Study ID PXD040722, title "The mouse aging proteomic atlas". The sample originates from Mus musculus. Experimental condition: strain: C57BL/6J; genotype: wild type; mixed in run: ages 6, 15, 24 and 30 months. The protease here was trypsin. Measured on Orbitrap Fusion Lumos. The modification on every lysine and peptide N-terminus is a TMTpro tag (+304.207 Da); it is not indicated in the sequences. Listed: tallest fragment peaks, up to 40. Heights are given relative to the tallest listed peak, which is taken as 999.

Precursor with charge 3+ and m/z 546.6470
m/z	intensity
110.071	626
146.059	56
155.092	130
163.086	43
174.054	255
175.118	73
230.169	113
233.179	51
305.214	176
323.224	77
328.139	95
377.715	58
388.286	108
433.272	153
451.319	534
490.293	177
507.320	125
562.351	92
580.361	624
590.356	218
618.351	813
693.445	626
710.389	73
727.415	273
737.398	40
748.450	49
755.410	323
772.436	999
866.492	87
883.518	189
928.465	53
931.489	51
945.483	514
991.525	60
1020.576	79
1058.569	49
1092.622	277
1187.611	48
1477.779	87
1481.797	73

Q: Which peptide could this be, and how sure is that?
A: QGQHW[+3.9949]LEK (prob. 90%)

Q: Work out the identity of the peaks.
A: y1 at 451.319, y2 at 580.361, y3 at 693.445, y4 at 883.518, y5 at 1020.576, b1 at 433.272, b2 at 490.293, b3 at 618.351, b4 at 755.410, b5 at 945.483, b6 at 1058.569, b7 at 1187.611, y2-H2O at 562.351, y4-NH3 at 866.492, b4-H2O at 737.398, b5-NH3 at 928.465, a3 at 590.356, a4 at 727.415, internal HW[+3.9949] at 328.139, H immonium at 110.071, cleaved tag at 305.214

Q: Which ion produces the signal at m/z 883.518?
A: The m/z 883.518 peak is y4, meaning the last 4 residues (WLEK), charge 1+.

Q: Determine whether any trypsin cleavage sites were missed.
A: None.

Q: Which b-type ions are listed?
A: b1, b2, b3, b4, b5, b6 and b7.